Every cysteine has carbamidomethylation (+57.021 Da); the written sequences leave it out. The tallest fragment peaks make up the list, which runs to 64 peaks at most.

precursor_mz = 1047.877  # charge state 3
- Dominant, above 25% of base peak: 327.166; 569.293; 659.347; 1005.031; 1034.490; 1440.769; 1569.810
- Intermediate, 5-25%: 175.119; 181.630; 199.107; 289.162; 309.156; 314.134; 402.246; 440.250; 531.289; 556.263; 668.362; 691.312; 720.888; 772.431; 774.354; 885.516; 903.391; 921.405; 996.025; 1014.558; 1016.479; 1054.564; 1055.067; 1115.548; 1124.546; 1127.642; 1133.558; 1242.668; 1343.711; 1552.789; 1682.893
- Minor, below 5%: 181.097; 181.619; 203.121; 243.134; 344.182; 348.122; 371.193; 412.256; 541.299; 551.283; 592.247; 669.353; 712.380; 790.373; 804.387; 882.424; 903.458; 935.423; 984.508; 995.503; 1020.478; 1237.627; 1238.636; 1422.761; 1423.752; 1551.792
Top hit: VMSEMLTELVPTQIEPTDLELLQELNR (0.99)
Formula: C136H229N33O47S2
Monoisotopic mass: 3140.5985 Da
Explained intensity: 88%
Backbone bonds with an ion: 18 of 26
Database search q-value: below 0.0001
Protein match: Target of Myb protein 1 isoform X1 (Tom1, A0A9J7FQP2)
Residues: 258-284
Assigned peaks: 175.119 = y1, 181.097 = PT-H2O internal, 199.107 = PT internal, 203.121 = a2, 243.134 = EL internal, 289.162 = y2, 309.156 = PTQ-H2O internal, 314.134 = PTD internal, 327.166 = PTQ internal, 344.182 = LTE internal, 348.122 = MSE internal, 371.193 = QIE internal, 402.246 = y3, 440.250 = PTQI internal, 531.289 = y4, 556.263 = PTDLE internal, 569.293 = PTQIE internal, 659.347 = y5, 691.312 = b6, 712.380 = y12-NH3 2+, 720.888 = y12 2+, 772.431 = y6, 774.354 = b7-H2O, 885.516 = y7, 903.391 = b8-H2O, 921.405 = b8, 996.025 = y17-H2O 2+, 1005.031 = y17 2+, 1014.558 = y8, 1016.479 = b9-H2O, 1034.490 = b9, 1054.564 = y18 2+, 1055.067 = y18 2+ M+1, 1115.548 = b10-H2O, 1127.642 = y9, 1133.558 = b10, 1242.668 = y10, 1343.711 = y11, 1422.761 = y12-H2O, 1423.752 = y12-NH3, 1440.769 = y12, 1551.792 = y13-H2O, 1552.789 = y13-NH3, 1569.810 = y13, 1682.893 = y14

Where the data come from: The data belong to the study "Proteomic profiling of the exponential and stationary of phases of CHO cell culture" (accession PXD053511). This sample is of Cricetulus griseus origin. Proteins were proteolysed with trypsin. Instrument and fragmentation method: Orbitrap Eclipse, HCD.